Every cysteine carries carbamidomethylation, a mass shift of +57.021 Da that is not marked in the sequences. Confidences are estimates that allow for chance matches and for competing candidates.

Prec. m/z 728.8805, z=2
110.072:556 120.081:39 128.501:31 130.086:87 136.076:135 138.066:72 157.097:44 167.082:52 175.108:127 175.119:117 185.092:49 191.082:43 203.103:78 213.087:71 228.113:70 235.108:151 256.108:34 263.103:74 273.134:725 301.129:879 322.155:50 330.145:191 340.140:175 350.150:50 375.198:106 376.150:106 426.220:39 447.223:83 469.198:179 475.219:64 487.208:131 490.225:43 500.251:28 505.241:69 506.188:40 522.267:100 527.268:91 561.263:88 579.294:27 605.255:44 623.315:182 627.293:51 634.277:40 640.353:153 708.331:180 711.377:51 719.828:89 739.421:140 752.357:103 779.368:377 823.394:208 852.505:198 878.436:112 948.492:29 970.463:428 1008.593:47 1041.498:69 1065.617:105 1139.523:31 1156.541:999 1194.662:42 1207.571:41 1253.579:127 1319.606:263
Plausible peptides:
  DFEGGVLVITHNR 99%
Elemental formula: C64H101N19O20 | Calculated monoisotopic mass: 1455.7470 Da | Precursor error: -0.4 ppm | Bond coverage: 10 of 12 | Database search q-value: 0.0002 | From protein: Elongation factor 3 (A0A0F7SH72) | Location: 937-949 | Measured neutral mass: 1455.746 Da | Residues whose order the peaks leave open: D1-F2, H11-N12
Annotated peaks: 175.119 -> y_1, 426.220 -> y_3, 527.268 -> y_4, 640.353 -> y_5, 739.421 -> y_6, 852.505 -> y_7, 1008.593 -> y_9, 1065.617 -> y_10, 1194.662 -> y_11, 263.103 -> b_2, 506.188 -> b_5, 605.255 -> b_6, 235.108 -> a_2, 110.072 -> immonium H, 120.081 -> immonium F

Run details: The sample was obtained from Phaffia rhodozyma. Sample details: strain: CBS 6938; genotype: wild type; material: cells; time: 12 h culture; extract: K-ε-GG ubiquitin remnant peptide enrichment. Proteins were digested with trypsin. Instrument: Q Exactive HF-X; fragmentation: HCD.